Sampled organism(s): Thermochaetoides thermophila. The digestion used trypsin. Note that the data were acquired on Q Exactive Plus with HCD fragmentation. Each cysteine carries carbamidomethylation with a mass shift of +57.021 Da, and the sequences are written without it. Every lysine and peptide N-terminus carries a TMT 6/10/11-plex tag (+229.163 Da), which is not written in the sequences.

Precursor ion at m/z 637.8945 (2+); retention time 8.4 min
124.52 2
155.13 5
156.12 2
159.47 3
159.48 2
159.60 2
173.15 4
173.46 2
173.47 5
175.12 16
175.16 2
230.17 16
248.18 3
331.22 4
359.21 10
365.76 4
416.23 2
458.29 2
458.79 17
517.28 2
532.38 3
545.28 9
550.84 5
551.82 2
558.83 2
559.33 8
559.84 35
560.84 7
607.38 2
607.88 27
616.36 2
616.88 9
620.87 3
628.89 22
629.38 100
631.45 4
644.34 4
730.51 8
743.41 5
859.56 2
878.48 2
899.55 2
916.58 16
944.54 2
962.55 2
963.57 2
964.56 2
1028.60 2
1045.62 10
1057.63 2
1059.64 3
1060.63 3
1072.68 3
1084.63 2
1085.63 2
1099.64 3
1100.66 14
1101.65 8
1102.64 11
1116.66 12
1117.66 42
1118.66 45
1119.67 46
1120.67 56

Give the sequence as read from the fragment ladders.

Precursor (2+) at m/z 637.8945: neutral mass 1273.774 Da.

y-ion series, C-terminus onward, starting at 19.018 (water plus a proton):
y1 175.12: +156.10 = R
y2 532.38: +357.26 = K(+229.16)
y3 631.45: +99.07 = V
y4 730.51: +99.06 = V
y5 859.56: +129.05 = E
y6 916.58: +57.02 = G
Whole peptide (MH+) minus the last y ion: 358.20 = E with the terminal +229.16

For the b series, read from the N-terminus and start from a proton (1.007):
b1 359.21: +358.20 = E with the terminal +229.16
b2 416.23: +57.02 = G
b3 545.28: +129.05 = E
b4 644.34: +99.06 = V
b5 743.41: +99.07 = V
b6 1100.66: +357.25 = K(+229.16)
Gap between the last b ion and the whole peptide (MH+, less water): 156.11 = R

Match: EGEVVKR, calculated mass 1273.776 Da.

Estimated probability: 99%
Fragment assignments:
175.12	y1+
230.17	tag ion
331.22	a1+
359.21	b1+
365.76	y4++
416.23	b2+
458.79	y6++
517.28	a3+
532.38	y2+
545.28	b3+
550.84	b6++
628.89	parent-H2O++
629.38	parent-NH3++
631.45	y3+
644.34	b4+
730.51	y4+
743.41	b5+
859.56	y5+
899.55	y6-NH3+
916.58	y6+
1072.68	a6+
1100.66	b6+